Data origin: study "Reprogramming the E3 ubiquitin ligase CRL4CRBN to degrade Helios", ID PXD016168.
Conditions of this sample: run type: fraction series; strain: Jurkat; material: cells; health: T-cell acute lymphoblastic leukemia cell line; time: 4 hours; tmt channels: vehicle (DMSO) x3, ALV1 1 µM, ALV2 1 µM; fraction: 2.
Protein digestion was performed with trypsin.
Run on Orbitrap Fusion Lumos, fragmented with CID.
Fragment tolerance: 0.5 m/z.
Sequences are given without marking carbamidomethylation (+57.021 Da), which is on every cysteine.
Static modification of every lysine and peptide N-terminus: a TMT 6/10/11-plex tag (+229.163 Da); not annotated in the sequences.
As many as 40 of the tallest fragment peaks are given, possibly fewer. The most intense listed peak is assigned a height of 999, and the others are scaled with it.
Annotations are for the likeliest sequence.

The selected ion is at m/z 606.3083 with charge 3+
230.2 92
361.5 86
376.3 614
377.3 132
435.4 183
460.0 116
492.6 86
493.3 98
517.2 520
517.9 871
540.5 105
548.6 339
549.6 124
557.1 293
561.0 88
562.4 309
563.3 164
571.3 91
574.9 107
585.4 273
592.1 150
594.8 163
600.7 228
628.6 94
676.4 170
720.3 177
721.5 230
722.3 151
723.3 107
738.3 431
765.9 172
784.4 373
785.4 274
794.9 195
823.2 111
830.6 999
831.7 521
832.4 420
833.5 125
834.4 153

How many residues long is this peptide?
The peptide has 10 residues.

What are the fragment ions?
376.3: y1 +K
562.4: y2 +W
722.3: y3 +C
435.4: y4 2+ +M[+15.9949]
492.6: y5 2+ +D
720.3: b4
548.6: b7 2+ +LDM[+15.9949]
721.5: b9 2+ +CW
377.3: y1 M+1

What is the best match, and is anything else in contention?
AQQYLDM[+15.9949]CWK - 0.99

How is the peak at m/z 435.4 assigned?
The signal at m/z 435.4 is annotated y4 2+: the last 4 residues (MCWK), charge 2+.